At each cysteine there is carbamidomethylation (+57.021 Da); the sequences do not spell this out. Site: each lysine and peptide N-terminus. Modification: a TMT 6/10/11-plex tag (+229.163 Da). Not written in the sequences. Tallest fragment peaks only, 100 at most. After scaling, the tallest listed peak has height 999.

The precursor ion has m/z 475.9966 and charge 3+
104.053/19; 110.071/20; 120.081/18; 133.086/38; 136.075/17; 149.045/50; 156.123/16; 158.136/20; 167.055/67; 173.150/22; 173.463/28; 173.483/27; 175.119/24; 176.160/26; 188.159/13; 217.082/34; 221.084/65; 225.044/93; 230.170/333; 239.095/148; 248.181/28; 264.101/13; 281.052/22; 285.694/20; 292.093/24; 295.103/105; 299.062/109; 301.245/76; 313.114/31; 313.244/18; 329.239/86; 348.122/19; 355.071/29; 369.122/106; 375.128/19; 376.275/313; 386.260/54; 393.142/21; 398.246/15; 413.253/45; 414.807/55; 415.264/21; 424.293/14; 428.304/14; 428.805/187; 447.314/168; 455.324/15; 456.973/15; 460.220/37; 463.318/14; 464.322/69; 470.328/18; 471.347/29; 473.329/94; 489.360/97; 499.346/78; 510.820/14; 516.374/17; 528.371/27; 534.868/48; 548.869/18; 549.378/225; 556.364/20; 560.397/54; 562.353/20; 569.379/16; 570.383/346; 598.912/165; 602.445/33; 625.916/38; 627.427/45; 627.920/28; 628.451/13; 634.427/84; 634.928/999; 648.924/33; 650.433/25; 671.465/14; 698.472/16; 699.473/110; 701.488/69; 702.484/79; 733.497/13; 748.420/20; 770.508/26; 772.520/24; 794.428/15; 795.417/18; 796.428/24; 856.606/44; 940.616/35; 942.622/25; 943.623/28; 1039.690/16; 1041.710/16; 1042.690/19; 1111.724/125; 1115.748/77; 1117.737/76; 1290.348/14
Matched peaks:
intact tag	230.170
y3++	285.694
a1	301.245
b1	329.239
y1	376.275
b2	386.260
b4++	428.805
y4++	464.322
p-NH3+++	470.328
a3	471.347
y2	473.329
b3	499.346
internal GIK	528.371
y6++	549.378
y3	570.383
b4	856.606
Best candidate: VGIKPPK
Probability: 0.99
Theoretical neutral mass: 1424.9688 Da
Mass error: -0.6 ppm
Matched intensity: 32%
Cleavages seen: 6 of 6
Taxon: Chlamydomonas reinhardtii
Observed mass: 1424.968 Da
Order not fixed by the main ion series: none

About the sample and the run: Organism: Chlamydomonas reinhardtii. Sample details: material: extracellular vesicles from culture medium. Digested with trypsin. Which instrument and fragmentation? Orbitrap Fusion and HCD.